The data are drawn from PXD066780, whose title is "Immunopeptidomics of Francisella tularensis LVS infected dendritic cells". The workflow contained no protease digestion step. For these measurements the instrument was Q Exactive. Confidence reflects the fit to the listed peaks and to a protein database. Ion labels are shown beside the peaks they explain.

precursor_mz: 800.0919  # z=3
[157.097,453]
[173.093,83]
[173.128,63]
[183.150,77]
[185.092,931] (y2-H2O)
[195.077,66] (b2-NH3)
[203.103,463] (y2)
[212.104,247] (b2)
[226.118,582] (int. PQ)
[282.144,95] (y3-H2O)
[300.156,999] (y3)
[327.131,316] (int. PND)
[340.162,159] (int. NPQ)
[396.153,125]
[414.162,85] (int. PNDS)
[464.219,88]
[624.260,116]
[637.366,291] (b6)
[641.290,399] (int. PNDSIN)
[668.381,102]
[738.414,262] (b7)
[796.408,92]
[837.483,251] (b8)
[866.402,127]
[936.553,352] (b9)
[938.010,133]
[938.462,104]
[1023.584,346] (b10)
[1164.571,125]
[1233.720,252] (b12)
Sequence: PNKPTVTVVSPLPNDSINPQPSP (high)
Modified residues: none
Elemental formula: C106H172N28O35
Calculated monoisotopic mass: 2397.2540 Da
Error: -0.0 ppm
Intensity explained: 78%
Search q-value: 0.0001
From protein: Protein EVI2B (Evi2b, Q8VD58)
Organism: Mus musculus
Observed mass: 2397.254 Da
Residues the ladder does not order: P1-N2, K3-V6, P11-L12, P13-Q20, S22-P23